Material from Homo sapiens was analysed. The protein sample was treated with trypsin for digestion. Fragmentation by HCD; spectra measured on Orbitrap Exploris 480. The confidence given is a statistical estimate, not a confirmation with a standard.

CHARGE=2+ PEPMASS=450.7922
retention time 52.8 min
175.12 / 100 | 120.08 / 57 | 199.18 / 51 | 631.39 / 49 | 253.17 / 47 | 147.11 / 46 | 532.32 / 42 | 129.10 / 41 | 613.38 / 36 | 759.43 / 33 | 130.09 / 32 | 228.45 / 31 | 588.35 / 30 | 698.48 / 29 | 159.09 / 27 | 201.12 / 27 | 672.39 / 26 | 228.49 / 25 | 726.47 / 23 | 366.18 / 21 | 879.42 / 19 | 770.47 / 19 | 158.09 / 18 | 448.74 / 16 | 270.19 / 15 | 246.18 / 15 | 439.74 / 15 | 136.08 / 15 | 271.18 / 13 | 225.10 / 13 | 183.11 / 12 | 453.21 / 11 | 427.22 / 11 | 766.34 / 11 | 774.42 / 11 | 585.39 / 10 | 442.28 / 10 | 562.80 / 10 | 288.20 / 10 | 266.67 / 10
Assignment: IRVPFLR (95%)
Mods: none; Mass error: -0.7 ppm; Explained intensity: 47%; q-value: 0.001; Measured neutral mass: 899.570 Da
Annotation: 175.12 [y1], 288.20 [y2], 532.32 [y4], 266.67 [y4^2], 631.39 [y5], 270.19 [b2], 613.38 [b5], 726.47 [b6], 158.09 [y1-17], 271.18 [y2-17], 770.47 [y6-17], 253.17 [b2-17], 585.39 [a5], 698.48 [a6], 442.28 [prec-17^2], 120.08 [immonium F]